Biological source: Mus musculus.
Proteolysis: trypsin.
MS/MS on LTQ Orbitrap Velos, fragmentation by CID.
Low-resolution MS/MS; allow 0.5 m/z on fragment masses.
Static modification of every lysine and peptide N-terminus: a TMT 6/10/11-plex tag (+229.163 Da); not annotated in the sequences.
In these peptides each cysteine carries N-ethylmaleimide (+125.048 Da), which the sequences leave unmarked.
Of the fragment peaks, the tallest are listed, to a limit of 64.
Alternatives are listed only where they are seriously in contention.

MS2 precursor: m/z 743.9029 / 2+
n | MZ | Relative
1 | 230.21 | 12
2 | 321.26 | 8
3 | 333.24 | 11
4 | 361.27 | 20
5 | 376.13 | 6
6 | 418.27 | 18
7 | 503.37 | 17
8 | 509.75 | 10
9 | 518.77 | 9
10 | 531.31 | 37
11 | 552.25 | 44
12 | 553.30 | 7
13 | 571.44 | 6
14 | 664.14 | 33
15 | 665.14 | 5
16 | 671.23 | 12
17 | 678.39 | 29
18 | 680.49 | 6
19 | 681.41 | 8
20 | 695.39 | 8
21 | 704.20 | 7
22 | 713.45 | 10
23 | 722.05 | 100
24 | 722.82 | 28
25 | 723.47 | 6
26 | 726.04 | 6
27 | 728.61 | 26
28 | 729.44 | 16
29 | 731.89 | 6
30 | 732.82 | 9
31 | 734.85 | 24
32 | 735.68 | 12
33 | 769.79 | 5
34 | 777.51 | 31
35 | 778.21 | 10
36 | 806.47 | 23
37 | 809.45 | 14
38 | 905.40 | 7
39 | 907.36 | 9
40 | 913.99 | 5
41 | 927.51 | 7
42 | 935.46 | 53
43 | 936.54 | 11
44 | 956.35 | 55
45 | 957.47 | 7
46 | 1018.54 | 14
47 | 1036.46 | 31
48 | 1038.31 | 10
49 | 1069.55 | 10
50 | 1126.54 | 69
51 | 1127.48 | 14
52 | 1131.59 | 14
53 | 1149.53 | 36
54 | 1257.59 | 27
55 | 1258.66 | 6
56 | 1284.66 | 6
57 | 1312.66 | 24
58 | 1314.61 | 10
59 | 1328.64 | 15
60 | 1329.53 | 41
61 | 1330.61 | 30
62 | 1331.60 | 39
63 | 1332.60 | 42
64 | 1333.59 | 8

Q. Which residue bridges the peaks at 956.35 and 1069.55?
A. Observed difference: 113.20. Matching residue: leucine or isoleucine (L/I). Residue mass: 113.08.

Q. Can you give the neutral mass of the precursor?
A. (m/z − 1.00728) × 2 = 1485.791 Da.

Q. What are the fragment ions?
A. 552.25 is y4 | 681.41 is y5 +E | 809.45 is y6 +Q | 956.35 is y7 +F | 1069.55 is y8 +I | 1126.54 is y9 +G | 361.27 is b1 +M | 418.27 is b2 +G | 531.31 is b3 +I | 678.39 is b4 +F | 806.47 is b5 +Q | 935.46 is b6 +E | 1036.46 is b7 +T | 1149.53 is b8 +L | 1312.66 is b9 +Y | 321.26 is y2-NH3 | 1018.54 is b7-H2O | 1131.59 is b8-H2O | 333.24 is a1 | 503.37 is a3 | 1284.66 is a9 | 734.85 is prec-H2O(2+) | 553.30 is y4 iso1 | 936.54 is b6 iso1 | 957.47 is y7 iso1 | 1127.48 is y9 iso1

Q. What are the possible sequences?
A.
- MGIFQETLYR (prob. 0.99)

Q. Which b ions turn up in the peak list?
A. b1, b2, b3, b4, b5, b6, b7, b8 and b9.

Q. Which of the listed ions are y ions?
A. y4, y5, y6, y7, y8 and y9.